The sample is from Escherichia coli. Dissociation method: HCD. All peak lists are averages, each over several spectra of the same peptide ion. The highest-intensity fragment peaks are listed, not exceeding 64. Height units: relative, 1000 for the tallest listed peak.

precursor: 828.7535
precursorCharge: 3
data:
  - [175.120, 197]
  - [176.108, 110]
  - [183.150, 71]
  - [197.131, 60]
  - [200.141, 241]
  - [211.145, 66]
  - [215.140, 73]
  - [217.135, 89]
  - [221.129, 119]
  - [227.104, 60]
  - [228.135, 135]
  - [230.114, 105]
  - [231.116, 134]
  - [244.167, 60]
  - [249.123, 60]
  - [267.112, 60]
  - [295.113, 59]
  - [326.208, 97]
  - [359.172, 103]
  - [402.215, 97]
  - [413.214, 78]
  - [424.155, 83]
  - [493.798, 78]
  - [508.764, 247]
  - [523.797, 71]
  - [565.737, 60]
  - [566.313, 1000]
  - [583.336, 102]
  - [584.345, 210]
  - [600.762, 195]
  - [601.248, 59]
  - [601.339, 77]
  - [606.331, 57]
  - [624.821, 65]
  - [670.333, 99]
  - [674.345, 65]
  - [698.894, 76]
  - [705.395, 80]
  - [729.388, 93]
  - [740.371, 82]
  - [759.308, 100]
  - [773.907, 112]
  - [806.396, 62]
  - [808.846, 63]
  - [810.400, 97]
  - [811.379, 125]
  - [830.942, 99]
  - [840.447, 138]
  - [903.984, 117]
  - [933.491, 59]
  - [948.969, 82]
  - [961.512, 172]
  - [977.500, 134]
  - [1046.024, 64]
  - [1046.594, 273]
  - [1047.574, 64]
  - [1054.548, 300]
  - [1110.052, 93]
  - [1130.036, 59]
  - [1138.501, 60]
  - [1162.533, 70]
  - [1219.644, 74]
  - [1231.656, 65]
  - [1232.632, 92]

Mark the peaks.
{"y(3) +HEK": 413.214, "y(5) +AW": 670.333, "y(7) +GI": 840.447, "y(8) +H": 977.500, "y(10) +NK": 1219.644, "y(13)++ +DLV": 773.907, "y(15)++ +FI": 903.984, "y(16)++ +D": 961.512, "y(17)++ +W": 1054.548, "b(2) +FT": 249.123, "y(17)-NH3++": 1046.024, "y(18)-NH3++": 1110.052, "b(2)-H2O": 231.116, "b(3)-H2O": 359.172, "a(2)": 221.129}

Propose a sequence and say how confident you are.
{"FTQWDFIDLVNKHGIAWHEK": "99%"}